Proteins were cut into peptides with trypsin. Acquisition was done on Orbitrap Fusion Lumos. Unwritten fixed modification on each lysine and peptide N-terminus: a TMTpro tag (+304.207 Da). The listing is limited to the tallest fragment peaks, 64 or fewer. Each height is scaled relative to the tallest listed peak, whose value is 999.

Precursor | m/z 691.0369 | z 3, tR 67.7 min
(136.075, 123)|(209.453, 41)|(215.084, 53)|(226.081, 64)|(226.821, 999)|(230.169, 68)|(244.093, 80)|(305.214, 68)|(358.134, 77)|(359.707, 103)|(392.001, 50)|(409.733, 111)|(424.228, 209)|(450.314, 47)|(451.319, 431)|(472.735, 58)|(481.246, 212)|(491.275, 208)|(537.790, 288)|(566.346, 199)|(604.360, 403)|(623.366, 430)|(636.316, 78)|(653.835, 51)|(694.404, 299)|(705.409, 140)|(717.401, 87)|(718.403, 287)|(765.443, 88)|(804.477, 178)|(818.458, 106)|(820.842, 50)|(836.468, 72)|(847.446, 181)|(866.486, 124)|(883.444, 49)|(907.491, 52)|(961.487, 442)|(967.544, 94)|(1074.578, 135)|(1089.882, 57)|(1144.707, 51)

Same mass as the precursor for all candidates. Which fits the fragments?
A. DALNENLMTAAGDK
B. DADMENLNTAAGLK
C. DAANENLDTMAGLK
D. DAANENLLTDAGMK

Candidate A: DALNENLMTAAGDK.

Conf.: 0.99
Peak labels: y1 (451.319) | y2 (566.346) | y3 (623.366) | y4 (694.404) | y5 (765.443) | y6 (866.486) | b2 (491.275) | b3 (604.360) | b4 (718.403) | b5 (847.446) | b6 (961.487) | b7 (1074.578) | NE-H2O internal (226.081) | NE internal (244.093) | NEN internal (358.134) | intact tag (305.214)